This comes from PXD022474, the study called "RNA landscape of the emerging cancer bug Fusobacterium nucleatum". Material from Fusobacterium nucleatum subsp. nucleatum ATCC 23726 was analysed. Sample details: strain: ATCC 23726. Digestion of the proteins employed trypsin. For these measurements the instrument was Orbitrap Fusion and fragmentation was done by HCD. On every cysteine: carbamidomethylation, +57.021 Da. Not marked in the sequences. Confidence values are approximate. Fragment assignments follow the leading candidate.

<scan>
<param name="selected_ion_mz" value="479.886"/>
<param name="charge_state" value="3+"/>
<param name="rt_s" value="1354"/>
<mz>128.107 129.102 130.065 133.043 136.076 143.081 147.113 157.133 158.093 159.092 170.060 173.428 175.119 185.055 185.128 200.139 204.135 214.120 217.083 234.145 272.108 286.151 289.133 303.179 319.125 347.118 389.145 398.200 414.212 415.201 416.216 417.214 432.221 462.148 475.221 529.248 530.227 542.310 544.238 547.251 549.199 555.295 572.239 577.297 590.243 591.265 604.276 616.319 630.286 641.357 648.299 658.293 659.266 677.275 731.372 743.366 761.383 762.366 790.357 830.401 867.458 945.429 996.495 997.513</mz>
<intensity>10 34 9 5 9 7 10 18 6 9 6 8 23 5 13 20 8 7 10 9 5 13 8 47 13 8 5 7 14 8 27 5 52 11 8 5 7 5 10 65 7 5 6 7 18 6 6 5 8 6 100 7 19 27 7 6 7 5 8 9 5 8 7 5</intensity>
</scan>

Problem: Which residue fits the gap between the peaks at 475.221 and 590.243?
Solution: The interval measures 115.022 and matches aspartate (D), residue mass 115.027.

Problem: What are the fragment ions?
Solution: 648.299 [y5+], 547.251 [y4+], 432.221 [y3+], 303.179 [y2+], 677.275 [b5+], 175.119 [y1+], 659.266 [b5-H2O+], 590.243 [b4+], 414.212 [y3-H2O+], 319.125 [CW-CO internal], 286.151 [y2-NH3+], 462.148 [CWD internal], 217.083 [TD internal], 830.401 [y7-H2O+], 159.092 [immonium W], 475.221 [b3+], 289.133 [b2+], 347.118 [CW internal], 945.429 [y8-H2O+], 415.201 [y3-NH3+], 630.286 [y5-H2O+], 790.357 [b6+], 761.383 [y6+], 530.227 [y4-NH3+], 743.366 [y6-H2O+], 158.093 [y1-NH3+], 762.366 [a6+], 389.145 [WDS internal], 133.043 [immonium C(cam)], 272.108 [b2-NH3+]

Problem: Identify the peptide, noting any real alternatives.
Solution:
  KCWDSLTDEQR [0.99]

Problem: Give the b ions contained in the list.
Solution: b2, b3, b4, b5 and b6.

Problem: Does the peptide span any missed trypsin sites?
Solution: 1 left uncut: after K1.

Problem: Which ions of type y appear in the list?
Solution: y1, y2, y3, y4, y5 and y6.

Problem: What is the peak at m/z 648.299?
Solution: The ion y5+ accounts for m/z 648.299: the last 5 residues (TDEQR), charge 1+.